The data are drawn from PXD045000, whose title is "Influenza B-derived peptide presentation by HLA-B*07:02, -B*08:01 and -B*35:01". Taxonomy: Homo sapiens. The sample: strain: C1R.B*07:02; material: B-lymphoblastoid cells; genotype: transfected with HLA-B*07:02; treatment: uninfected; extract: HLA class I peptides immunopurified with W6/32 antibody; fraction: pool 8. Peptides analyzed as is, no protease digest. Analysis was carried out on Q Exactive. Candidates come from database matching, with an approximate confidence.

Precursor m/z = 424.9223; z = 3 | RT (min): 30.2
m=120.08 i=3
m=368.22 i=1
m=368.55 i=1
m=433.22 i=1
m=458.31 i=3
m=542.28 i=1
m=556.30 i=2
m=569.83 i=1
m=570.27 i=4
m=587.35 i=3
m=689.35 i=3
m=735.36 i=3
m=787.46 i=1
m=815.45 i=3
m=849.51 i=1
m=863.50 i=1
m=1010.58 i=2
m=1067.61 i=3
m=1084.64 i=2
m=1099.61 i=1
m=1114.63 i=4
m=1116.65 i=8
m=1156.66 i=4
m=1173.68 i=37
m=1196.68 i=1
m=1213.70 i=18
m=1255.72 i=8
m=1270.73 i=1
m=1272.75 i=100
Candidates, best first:
1. RPRYLEIRAV [high]
Formula: C57H97N19O14; Error: -0.9 ppm; Matched intensity: 57%; Backbone bonds with an ion: 5 of 9
Ions assigned: 458.31 is y4 | 556.30 is b4-NH3 | 569.83 is b9-NH3(2+) | 587.35 is y5 | 787.46 is a6 | 815.45 is b6 | 863.50 is y7 | 1067.61 is b8-NH3 | 1084.64 is b8 | 1116.65 is y9 | 1272.75 is p